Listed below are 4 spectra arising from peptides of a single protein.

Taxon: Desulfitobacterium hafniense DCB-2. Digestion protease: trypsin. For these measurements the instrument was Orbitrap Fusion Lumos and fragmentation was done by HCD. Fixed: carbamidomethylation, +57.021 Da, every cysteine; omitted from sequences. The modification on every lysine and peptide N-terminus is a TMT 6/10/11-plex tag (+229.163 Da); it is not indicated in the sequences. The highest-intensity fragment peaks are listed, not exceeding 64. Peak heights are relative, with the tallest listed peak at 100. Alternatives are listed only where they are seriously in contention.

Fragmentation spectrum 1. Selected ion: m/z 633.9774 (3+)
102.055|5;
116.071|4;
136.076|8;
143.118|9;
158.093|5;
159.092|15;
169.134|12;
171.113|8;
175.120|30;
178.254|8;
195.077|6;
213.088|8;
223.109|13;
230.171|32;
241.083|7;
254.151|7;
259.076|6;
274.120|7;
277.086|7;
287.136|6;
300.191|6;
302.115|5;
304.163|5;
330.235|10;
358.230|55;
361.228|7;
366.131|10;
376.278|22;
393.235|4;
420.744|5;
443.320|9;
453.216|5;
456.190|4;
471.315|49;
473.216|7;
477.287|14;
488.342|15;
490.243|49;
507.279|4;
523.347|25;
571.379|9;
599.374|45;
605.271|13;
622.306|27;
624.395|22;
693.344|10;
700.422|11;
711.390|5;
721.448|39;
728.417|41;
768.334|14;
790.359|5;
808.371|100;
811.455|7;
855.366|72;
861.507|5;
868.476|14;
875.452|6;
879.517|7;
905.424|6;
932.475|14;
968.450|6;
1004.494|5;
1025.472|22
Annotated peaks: {"y1 +R": 175.120, "y2 +E": 304.163, "y3 +W": 490.243, "y4 +D": 605.271, "y5 +Y": 768.334, "y6 +S": 855.366, "y7 +I": 968.450, "y8 +G": 1025.472, "b1 +Q": 358.230, "b2 +L": 471.315, "b3 +Q": 599.374, "b4 +E": 728.417, "b5 +M[Oxidation]": 875.452, "b6 +G": 932.475, "y1-NH3": 158.093, "y2-NH3": 287.136, "y3-NH3": 473.216, "b4-NH3": 711.390, "b5-CH4SO": 811.455, "b6-CH4SO": 868.476, "a1": 330.235, "a2": 443.320, "a3": 571.379, "a4": 700.422, "GI-CO internal": 143.118, "GI internal": 171.113, "EM[Oxidation]-H2O internal": 259.076, "DW-CO internal": 274.120, "EM[Oxidation] internal": 277.086, "DW internal": 302.115, "SYD internal": 366.131, "immonium E": 102.055, "immonium Y": 136.076, "immonium W": 159.092, "cleaved tag": 230.171}
Best match: QLQEM[Oxidation]GISYDWER
Match confidence: high

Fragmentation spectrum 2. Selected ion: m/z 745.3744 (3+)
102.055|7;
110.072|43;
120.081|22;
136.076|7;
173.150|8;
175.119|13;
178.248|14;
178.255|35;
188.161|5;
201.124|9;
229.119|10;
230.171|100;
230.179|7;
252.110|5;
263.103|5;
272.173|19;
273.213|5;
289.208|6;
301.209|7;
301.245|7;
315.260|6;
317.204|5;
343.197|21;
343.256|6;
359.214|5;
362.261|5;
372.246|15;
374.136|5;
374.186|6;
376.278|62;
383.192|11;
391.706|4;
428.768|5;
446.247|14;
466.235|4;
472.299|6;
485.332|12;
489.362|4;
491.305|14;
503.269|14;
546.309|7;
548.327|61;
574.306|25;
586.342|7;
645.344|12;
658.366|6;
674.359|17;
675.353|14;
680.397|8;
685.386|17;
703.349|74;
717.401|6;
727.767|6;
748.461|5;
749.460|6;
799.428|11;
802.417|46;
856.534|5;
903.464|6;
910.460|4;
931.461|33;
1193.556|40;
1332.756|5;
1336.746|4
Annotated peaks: {"y1 +K": 376.278, "y2 +D": 491.305, "y3 +G": 548.327, "y4 +H": 685.386, "y4(2+)": 343.197, "y5 +N": 799.428, "b1 +S": 317.204, "b2 +E": 446.247, "b3 +G": 503.269, "b4 +A": 574.306, "b5 +E": 703.349, "b6 +V": 802.417, "b7 +E": 931.461, "b9 +FD": 1193.556, "y5-NH3(2+)": 391.706, "y6-H2O": 910.460, "a1": 289.208, "a4": 546.309, "a5": 675.353, "a7": 903.464, "EV-CO internal": 201.124, "EV internal": 229.119, "NH internal": 252.110, "FD internal": 263.103, "immonium E": 102.055, "immonium H": 110.072, "immonium F": 120.081, "cleaved tag": 230.171}
Best match: SEGAEVEFDLENHGDK
Match confidence: high

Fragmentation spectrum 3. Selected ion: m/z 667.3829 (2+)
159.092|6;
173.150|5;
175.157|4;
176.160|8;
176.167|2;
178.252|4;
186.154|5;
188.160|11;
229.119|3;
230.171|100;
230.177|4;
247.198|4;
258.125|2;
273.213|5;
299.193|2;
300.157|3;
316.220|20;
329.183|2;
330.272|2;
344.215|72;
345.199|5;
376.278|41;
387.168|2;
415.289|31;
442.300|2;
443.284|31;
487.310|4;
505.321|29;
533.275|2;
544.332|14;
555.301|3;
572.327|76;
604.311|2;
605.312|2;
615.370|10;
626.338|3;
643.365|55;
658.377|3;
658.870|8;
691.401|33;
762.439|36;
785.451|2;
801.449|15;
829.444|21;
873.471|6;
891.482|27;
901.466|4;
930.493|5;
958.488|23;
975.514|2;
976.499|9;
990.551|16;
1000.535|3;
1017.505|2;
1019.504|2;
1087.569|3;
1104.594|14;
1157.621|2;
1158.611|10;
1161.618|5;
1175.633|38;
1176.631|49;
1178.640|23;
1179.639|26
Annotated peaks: {"y1 +K": 376.278, "y2 +E": 505.321, "y3 +W": 691.401, "y4 +A": 762.439, "y5 +E": 891.482, "y6 +V": 990.551, "b1 +N": 344.215, "b2 +V": 443.284, "b3 +E": 572.327, "b4 +A": 643.365, "b5 +W": 829.444, "b6 +E": 958.488, "y2-H2O": 487.310, "y5-H2O": 873.471, "b3-NH3": 555.301, "b4-NH3": 626.338, "a1": 316.220, "a2": 415.289, "a3": 544.332, "a4": 615.370, "a5": 801.449, "a6": 930.493, "precursor-H2O(2+)": 658.377, "precursor-NH3(2+)": 658.870, "VE internal": 229.119, "AW internal": 258.125, "VEA internal": 300.157, "EAW internal": 387.168, "immonium W": 159.092, "cleaved tag": 230.171}
Best match: NVEAWEK
Match confidence: high

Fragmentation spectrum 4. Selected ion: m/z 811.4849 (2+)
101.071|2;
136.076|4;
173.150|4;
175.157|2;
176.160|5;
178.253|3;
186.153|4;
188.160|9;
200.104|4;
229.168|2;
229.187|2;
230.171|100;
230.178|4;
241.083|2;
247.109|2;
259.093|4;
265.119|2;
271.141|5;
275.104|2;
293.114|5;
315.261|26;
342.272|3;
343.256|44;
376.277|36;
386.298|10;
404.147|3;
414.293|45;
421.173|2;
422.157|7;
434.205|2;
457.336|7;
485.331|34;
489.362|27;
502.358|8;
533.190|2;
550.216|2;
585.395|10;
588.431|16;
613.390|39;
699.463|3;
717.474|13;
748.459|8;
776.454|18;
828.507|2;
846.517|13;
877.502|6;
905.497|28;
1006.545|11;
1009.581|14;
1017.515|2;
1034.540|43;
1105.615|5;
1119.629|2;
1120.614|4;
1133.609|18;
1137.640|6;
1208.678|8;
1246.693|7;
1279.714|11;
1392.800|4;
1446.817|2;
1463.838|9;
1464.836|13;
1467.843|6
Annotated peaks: {"y1 +K": 376.277, "y2 +L": 489.362, "y3 +V": 588.431, "y4 +E": 717.474, "y5 +E": 846.517, "y6 +Y": 1009.581, "y7 +Q": 1137.640, "y8 +A": 1208.678, "y9 +A": 1279.714, "b1 +L": 343.256, "b2 +A": 414.293, "b3 +A": 485.331, "b4 +Q": 613.390, "b5 +Y": 776.454, "b6 +E": 905.497, "b7 +E": 1034.540, "b8 +V": 1133.609, "b9 +L": 1246.693, "y4-H2O": 699.463, "y5-H2O": 828.507, "y7-H2O": 1119.629, "y7-NH3": 1120.614, "b7-NH3": 1017.515, "a1": 315.261, "a2": 386.298, "a3": 457.336, "a4": 585.395, "a5": 748.459, "a6": 877.502, "a7": 1006.545, "a8": 1105.615, "AQ internal": 200.104, "EE-H2O internal": 241.083, "EE internal": 259.093, "YE-CO internal": 265.119, "AAQ internal": 271.141, "YE-H2O internal": 275.104, "YE internal": 293.114, "YEE-H2O internal": 404.147, "QYE internal": 421.173, "YEE internal": 422.157, "AAQY internal": 434.205, "QYEE internal": 550.216, "immonium Q": 101.071, "immonium Y": 136.076, "cleaved tag": 230.171}
Best match: LAAQYEEVLK
Match confidence: high

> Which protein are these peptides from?
Leucine--tRNA ligase (leuS, B8FUR3).

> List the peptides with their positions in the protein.
QLQEMGISYDWER (111-123), SEGAEVEFDLENHGDK (227-242), NVEAWEK (398-404), LAAQYEEVLK (640-649).

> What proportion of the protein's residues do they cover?
That is 46 of 827 residues, so 6%.